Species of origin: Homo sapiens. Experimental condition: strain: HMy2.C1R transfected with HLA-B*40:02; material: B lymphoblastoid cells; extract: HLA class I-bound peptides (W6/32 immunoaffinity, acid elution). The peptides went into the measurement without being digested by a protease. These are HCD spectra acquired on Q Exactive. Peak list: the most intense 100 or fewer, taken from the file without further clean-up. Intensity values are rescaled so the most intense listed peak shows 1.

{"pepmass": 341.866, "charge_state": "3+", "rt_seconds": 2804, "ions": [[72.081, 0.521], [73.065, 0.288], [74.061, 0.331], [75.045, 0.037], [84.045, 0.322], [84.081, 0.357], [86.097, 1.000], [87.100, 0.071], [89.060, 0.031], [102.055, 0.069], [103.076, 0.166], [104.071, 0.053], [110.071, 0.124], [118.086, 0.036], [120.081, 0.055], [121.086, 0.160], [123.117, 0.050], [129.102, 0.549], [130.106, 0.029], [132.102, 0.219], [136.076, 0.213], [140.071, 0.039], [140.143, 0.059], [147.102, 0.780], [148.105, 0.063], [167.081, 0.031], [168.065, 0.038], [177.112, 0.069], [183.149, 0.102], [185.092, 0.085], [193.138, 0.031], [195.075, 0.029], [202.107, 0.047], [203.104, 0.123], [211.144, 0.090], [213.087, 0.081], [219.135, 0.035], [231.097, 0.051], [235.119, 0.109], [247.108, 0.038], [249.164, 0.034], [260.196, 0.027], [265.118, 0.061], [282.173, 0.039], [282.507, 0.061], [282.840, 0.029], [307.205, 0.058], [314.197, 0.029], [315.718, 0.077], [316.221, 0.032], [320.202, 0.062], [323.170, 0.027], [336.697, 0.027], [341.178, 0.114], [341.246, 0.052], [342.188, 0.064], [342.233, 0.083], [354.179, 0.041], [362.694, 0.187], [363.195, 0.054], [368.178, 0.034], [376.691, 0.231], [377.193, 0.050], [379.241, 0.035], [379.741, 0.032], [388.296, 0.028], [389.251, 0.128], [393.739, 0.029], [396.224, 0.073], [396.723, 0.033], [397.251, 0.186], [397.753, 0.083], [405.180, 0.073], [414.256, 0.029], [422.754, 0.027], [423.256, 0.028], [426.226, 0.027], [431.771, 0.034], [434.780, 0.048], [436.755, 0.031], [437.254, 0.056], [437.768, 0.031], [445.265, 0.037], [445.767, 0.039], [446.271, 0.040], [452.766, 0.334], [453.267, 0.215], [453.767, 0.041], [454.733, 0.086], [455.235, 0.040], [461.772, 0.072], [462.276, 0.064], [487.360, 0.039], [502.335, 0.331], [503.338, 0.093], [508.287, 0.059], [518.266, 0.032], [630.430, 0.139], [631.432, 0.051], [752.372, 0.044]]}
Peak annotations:
132.102,y1 +L
389.251,y3 +RT
502.335,y4 +L
630.430,y5 +K
315.718,y5^2
397.251,y6^2 +Y
461.772,y7^2 +E
231.097,b2 +TE
396.224,b6^2
307.205,y5-NH3^2
452.766,y7-H2O^2
213.087,b2-H2O
74.061,a1
203.104,a2
84.045,immonium E-H2O
84.081,immonium K-NH3
86.097,immonium L/I
102.055,immonium E
136.076,immonium Y
87.100,immonium L/I isotope
316.221,y5^2 isotope
396.723,b6^2 isotope
397.753,y6^2 isotope
453.267,y7-H2O^2 isotope
453.767,y7-H2O^2 2nd isotope
462.276,y7^2 isotope
503.338,y4 isotope
631.432,y5 isotope
Likeliest peptide: TEYKLRTL
Conf.: confident
Mods: none
Intensity explained: 45%
Backbone bonds with an ion: 7 of 7
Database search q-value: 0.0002
Organism: Homo sapiens
Residues whose order the peaks leave open: none
Looks chimeric with: KEM(ox)LPHVGV (3+), giving y1 118.086, b3 405.180, y5 508.287, b4 518.266, b6 752.372